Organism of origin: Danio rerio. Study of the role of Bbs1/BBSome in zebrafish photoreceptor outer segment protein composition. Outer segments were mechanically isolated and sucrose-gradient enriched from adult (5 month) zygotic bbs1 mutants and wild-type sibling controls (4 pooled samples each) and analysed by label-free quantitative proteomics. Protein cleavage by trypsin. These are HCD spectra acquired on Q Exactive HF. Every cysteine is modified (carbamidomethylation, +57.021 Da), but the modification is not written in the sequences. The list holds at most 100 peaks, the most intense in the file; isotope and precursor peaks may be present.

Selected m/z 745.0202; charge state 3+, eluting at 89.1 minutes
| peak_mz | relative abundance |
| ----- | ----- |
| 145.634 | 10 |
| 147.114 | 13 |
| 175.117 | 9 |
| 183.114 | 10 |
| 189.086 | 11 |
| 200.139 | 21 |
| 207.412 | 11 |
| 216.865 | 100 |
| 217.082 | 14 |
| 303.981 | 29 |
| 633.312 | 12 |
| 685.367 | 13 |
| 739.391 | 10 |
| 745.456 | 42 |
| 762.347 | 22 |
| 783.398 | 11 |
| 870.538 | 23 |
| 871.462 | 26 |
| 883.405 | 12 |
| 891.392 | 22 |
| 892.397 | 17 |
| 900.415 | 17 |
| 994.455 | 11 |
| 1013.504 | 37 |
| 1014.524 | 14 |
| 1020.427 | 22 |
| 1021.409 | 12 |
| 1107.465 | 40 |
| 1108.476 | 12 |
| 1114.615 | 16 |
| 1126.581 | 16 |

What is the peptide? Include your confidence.
NLYDHISGLLSEEEEEEVK, 99%

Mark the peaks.
ion	m/z
y9	1107.465
b9	1013.504
y6	762.347
y8	1020.427
y7	891.392
a2	200.139
b8	900.415
y7 isotope	892.397
b10	1126.581
int(SE)	217.082
y1	147.114
y5	633.312
b8-NH3	883.405
y9 isotope	1108.476
b17^2	994.455
int(SE-CO)	189.086

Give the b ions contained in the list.
b8, b9, b10 and b17.

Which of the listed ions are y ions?
y1, y5, y6, y7, y8 and y9.

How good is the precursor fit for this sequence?
Theoretical m/z 745.0217; mass error -2.1 ppm.